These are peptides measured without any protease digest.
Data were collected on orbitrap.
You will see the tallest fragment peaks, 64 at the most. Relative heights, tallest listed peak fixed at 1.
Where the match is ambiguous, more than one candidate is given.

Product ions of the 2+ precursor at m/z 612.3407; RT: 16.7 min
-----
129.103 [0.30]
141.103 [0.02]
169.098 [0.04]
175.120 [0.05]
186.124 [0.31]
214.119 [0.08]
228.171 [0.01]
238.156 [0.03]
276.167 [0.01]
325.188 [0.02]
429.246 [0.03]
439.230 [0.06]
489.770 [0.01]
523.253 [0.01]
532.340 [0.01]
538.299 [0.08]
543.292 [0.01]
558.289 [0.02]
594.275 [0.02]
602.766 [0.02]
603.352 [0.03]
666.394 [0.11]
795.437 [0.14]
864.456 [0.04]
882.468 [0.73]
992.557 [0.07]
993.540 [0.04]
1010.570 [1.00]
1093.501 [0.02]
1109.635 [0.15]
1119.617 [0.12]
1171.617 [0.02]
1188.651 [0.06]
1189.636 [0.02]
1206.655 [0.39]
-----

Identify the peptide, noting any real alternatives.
{"NVKSEKVYTR": "99%"}

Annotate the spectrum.
y1 175.12
a2 186.12
b2 214.12
internal VK 228.17
y2 276.17
b3-NH3 325.19
b4 429.25
y3 439.23
y4 538.30
b5 558.29
y5 666.39
y6 795.44
y7-H2O 864.46
y7 882.47
y8-H2O 992.56
y8-NH3 993.54
y8 1010.57
y9 1109.64